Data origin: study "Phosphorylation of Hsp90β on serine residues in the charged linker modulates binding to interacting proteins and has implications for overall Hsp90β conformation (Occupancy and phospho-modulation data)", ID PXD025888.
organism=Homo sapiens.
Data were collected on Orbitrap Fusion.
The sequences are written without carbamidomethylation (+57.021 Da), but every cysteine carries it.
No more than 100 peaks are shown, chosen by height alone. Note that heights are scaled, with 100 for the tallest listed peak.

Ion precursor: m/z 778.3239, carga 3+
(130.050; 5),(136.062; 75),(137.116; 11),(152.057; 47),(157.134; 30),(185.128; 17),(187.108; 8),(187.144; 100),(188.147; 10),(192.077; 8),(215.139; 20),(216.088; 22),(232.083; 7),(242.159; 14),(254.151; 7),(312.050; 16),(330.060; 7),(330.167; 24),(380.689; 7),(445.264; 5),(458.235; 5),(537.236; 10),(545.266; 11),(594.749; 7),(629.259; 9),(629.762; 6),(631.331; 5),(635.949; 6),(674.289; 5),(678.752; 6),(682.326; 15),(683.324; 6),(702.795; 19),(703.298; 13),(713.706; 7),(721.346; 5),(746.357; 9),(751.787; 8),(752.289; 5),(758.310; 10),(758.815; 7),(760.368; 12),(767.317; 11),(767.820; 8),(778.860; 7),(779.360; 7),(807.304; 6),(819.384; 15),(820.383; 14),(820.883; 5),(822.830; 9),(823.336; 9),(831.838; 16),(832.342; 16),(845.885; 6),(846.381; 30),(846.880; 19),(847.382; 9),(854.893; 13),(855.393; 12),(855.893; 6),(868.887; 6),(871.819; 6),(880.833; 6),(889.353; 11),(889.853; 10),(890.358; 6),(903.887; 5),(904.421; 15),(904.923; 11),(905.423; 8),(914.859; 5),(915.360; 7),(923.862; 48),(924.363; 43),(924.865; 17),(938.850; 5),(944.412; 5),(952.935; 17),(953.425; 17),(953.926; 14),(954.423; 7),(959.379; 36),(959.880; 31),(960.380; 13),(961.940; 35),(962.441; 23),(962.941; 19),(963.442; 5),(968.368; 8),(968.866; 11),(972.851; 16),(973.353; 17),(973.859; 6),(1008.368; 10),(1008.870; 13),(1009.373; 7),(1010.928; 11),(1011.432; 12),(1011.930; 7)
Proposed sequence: TLDVS[Phospho]T[Phospho]DEEDK[Label:13C(6)15N(2)]IHHSSESK[Label:13C(6)15N(2)]
Confidence: near certain, 99%
Not ruled out: -
Calculated monoisotopic mass: 2331.9480 Da
Precursor mass error: +0.8 ppm
Taxon: Homo sapiens
Neutral mass: 2331.950 Da
Order taken from the database: T1-L2, V4-D7, E8-I12, S16-E17, S18-K19
Fragment matches: y_1-H2O (137.116), a_2 (187.144), a_2 isotope (188.147), b_2 (215.139), y_2 (242.159), b_3 (330.167), y_4 (458.235), y_5 (545.266), y_6 (682.326), y_6 isotope (683.324), y_12++ (721.346), y_7 (819.384), y_7 isotope (820.383), y_15-H3PO4++ (903.887), y_17-H3PO4++ (1010.928), y_17-H3PO4++ isotope (1011.432), y_17-H3PO4++ 2nd isotope (1011.930)